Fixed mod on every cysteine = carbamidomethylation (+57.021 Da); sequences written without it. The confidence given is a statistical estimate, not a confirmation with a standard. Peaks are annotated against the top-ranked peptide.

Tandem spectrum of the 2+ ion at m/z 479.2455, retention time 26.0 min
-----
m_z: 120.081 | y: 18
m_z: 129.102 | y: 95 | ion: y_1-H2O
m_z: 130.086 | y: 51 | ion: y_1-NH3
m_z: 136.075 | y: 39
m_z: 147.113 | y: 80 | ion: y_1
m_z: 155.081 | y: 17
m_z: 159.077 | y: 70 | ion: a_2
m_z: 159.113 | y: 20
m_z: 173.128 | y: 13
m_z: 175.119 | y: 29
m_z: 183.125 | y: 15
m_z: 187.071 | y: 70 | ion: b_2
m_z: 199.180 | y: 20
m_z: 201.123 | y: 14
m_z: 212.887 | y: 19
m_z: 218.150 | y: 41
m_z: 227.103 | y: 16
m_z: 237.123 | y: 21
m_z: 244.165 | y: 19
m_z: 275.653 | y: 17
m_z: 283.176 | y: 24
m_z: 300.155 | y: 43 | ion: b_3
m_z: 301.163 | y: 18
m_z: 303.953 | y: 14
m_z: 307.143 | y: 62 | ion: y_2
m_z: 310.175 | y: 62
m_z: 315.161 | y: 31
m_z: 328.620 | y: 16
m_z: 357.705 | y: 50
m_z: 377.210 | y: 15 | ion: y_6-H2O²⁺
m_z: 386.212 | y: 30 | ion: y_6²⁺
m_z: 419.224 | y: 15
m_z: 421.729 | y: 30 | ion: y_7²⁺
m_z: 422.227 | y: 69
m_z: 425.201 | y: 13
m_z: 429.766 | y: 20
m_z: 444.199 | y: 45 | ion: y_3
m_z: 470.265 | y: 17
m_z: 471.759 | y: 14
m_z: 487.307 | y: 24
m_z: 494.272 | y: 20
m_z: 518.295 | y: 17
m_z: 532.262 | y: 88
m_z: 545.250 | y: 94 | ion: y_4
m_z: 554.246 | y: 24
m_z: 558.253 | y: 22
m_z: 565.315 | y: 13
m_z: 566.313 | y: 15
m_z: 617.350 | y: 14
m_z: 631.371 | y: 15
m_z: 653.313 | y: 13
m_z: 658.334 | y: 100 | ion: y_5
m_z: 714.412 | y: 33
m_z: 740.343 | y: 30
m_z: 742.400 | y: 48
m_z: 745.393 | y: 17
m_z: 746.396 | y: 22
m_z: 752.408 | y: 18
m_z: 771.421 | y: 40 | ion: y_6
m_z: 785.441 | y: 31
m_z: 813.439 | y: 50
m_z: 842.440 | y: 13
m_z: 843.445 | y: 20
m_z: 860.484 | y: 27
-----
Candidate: DALLTHCK (0.99)
Formula: C40H68N12O13S
Calculated monoisotopic mass: 956.4750 Da
Error: +1.6 ppm
Explained intensity: 40%
Protein: Ribosomal L1 domain-containing protein 1 (RSL1D1, O76021)
Position in protein: 41-48
Cleavage: one end was not made by the enzyme

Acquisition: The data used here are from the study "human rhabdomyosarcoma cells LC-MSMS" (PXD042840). The sample is from Homo sapiens. Recorded for this sample: run type: blank. The digest was prepared with trypsin. The instrument in this experiment was Q Exactive HF; ions were fragmented by HCD.